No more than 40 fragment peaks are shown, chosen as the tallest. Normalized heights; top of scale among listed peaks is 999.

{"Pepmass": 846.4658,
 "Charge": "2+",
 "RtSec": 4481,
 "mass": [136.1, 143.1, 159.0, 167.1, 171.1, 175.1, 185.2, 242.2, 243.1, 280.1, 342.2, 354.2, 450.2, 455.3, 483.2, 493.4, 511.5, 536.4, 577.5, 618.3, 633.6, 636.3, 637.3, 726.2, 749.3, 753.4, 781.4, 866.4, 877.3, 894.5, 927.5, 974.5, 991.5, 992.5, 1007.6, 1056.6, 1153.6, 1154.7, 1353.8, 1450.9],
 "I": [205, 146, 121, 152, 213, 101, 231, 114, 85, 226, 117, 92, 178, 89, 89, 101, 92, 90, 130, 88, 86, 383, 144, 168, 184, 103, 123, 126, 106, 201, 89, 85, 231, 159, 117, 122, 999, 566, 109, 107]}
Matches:
* GLAPSLPEDLYYLIK (near certain)
Elemental formula: C81H126N16O23
Calculated monoisotopic mass: 1690.9182 Da
Precursor mass error: -0.7 ppm
Matched intensity: 55%
Species: Exaiptasia diaphana
Precursor neutral mass: 1690.917 Da
Residues the ladder does not order: G1-L2, S5-L6, D9-Y11, Y12-K15
Fragment assignments:
- 136.1: imm(Y)
- 143.1: a2
- 171.1: b2
- 242.2: b3
- 455.3: y7-18^2
- 536.4: y4
- 577.5: y9^2
- 618.3: b7-18
- 636.3: b7
- 637.3: b7 iso1
- 726.2: y12^2
- 927.5: y7
- 1056.6: y8
- 1153.6: y9
- 1154.7: y9 iso1
- 1353.8: y11
- 1450.9: y12

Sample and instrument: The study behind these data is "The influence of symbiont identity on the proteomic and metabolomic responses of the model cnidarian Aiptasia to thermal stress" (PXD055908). The analysed material came from Exaiptasia diaphana. The sample: material: host tissue fraction (symbionts removed). Protein cleavage by trypsin. Note that the data were acquired on Orbitrap Fusion Lumos with HCD fragmentation. Fragment m/z values are accurate only to about 0.5.